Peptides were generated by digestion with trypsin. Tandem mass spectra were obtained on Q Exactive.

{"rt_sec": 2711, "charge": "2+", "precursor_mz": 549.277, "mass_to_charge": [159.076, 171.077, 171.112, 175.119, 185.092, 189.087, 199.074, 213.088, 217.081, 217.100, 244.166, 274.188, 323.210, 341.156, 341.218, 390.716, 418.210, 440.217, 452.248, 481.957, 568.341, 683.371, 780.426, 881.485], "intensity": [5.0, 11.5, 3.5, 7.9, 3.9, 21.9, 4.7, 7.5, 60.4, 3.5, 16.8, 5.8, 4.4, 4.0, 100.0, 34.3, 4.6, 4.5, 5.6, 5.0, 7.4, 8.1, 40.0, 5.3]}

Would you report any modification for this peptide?
Nope.

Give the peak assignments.
y2	244.166
y3	341.218
y5	568.341
y6	683.371
y7	780.426
y7^2	390.716
b2	217.081
y3-H2O	323.210
y4-NH3	452.248
b2-H2O	199.074
a2	189.087
int(PD-CO)	185.092
int(PD)	213.088

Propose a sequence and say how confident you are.
TDTPDVQPPK
Probability: 99%

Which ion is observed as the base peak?
Peak m/z 341.218 -> y3: the last 3 residues (PPK), charge 1+.

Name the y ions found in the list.
y2, y3, y5, y6 and y7.

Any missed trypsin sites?
Missed sites: 0.

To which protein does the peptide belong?
UPF0250 protein PA3998 (PA3998, Q9X6V8), residues 2 to 11.